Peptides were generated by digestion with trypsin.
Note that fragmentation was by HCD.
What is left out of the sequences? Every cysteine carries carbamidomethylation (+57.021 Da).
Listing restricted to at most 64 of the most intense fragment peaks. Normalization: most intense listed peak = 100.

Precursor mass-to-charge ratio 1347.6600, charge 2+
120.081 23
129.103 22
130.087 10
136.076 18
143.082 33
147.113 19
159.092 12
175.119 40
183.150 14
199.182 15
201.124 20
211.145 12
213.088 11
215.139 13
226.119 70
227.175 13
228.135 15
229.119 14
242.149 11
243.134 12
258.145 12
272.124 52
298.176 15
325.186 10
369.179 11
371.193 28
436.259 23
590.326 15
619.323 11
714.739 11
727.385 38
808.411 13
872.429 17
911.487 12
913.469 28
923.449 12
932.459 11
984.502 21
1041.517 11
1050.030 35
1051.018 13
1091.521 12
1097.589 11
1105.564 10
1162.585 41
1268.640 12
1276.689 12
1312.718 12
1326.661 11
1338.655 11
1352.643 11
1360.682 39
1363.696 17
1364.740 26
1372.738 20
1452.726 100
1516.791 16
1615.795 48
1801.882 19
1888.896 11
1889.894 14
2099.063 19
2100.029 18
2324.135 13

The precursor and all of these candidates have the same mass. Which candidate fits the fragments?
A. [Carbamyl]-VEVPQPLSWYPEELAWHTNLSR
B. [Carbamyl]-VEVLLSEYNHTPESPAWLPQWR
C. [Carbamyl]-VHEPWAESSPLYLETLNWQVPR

Chosen: A ([Carbamyl]-VEVPQPLSWYPEELAWHTNLSR).

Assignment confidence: 90%
Fragment matches: imm Y = 136.076, b1 = 143.082, imm W = 159.092, y1 = 175.119, int. PL-CO = 183.150, int. LS = 201.124, int. PL = 211.145, int. EL-CO = 215.139, int. PQ = 226.119, int. NL = 228.135, int. EV = 229.119, int. EL = 243.134, b2 = 272.124, int. PLS = 298.176, int. VPQ = 325.186, b3 = 371.193, int. PQPL = 436.259, y5 = 590.326, y6 = 727.385, y13++ = 808.411, y7 = 913.469, y8 = 984.502, y17-NH3++ = 1041.517, y17++ = 1050.030, y9 = 1097.589, y19++ = 1162.585, prec-H2O++ = 1338.655, y12 = 1452.726, y13 = 1615.795, y14 = 1801.882, y15 = 1888.896, y15 M+1 = 1889.894, y17 = 2099.063, y19 = 2324.135